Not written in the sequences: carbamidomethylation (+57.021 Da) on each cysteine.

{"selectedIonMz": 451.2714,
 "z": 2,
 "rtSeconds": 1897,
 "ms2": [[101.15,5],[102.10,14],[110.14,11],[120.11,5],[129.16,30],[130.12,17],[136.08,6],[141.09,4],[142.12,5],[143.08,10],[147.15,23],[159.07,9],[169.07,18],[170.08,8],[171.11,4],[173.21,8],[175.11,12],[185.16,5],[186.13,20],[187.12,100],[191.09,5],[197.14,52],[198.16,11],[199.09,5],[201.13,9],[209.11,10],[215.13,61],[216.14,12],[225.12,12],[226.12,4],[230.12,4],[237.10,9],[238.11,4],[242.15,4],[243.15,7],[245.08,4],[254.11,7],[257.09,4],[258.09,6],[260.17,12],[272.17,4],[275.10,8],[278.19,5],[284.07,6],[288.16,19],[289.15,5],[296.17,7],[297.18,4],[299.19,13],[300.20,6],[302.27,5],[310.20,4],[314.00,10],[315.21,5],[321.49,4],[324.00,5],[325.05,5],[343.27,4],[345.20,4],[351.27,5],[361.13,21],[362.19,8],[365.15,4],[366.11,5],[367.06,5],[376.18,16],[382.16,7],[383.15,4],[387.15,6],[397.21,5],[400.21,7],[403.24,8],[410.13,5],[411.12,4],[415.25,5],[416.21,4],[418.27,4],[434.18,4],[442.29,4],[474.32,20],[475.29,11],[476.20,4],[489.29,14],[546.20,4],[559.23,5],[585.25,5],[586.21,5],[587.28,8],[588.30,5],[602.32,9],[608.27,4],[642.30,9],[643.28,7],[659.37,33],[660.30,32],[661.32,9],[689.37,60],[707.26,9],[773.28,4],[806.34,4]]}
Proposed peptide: EIGQITLK
How sure: 99%
Could also be: nothing close
Mods: none | Calculated mass: 900.5280 Da | Precursor error: +0.2 ppm | Explained intensity: 24% | Cleavages seen: 6 of 7 | Protein: SH3 and cysteine-rich domain-containing protein 3 (STAC3, Q96MF2) | Position in protein: 322-329 | Neutral mass: 900.528 Da
Fragment assignments:
a1	102.10
y1-H2O	129.16
y1	147.15
a2	215.13
b2-H2O	225.12
y2-H2O	242.15
y2	260.17
a3	272.17
y3	361.13
y4	474.32
y5	602.32
b6	642.30
y6	659.37

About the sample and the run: Sample: Homo sapiens. The sample: material: skeletal muscle biopsy; clinical group: healthy (no neuromuscular disorder); extract: whole tissue protein lysate, tryptic digest. Enzyme used for proteolysis: trypsin. Tandem mass spectra were obtained on Orbitrap Fusion Lumos by means of HCD fragmentation. MS2 resolution: low (0.5 m/z tolerance).